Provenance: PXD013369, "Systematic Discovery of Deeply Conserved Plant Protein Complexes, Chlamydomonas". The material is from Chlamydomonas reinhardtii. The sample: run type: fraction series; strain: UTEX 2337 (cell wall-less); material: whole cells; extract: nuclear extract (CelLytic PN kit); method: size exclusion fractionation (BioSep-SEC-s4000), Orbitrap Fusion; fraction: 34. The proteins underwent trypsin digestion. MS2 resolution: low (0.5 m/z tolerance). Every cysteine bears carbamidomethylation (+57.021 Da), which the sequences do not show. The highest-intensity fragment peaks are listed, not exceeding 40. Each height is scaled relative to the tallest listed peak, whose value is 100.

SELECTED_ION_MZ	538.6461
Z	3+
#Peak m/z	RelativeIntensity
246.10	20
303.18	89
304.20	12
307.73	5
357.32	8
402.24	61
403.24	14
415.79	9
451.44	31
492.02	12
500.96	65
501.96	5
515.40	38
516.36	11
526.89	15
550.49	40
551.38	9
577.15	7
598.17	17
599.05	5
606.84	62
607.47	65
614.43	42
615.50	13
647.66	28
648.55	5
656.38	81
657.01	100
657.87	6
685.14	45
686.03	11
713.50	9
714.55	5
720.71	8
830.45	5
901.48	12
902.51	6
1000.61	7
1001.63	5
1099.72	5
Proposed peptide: QYGLTPGLAVVLVGAR
Reliability: confident, 99%
Modified residues: none
Formula: C74H124N20O20
Calculated mass: 1612.9301 Da
Precursor mass error: -8.4 ppm
Intensity explained: 74%
Organism: Chlamydomonas reinhardtii
Residues the ladder does not order: Q1-L4, T5-L8
Peak labels: {"y2": 246.10, "y3": 303.18, "y4": 402.24, "y5": 515.40, "y6": 614.43, "y6^2": 307.73, "y7": 713.50, "y7^2": 357.32, "y12^2": 577.15, "b8": 830.45, "b8^2": 415.79, "b9": 901.48, "b9^2": 451.44, "b10": 1000.61, "b10^2": 500.96, "b11": 1099.72, "b11^2": 550.49, "b12^2": 606.84, "b13^2": 656.38, "b14^2": 685.14, "b15^2": 720.71, "b10-18^2": 492.02, "b13-18^2": 647.66, "y4 M+1": 403.24, "y5 M+1": 516.36, "y6 M+1": 615.50, "y7 M+1": 714.55, "b9 M+1": 902.51}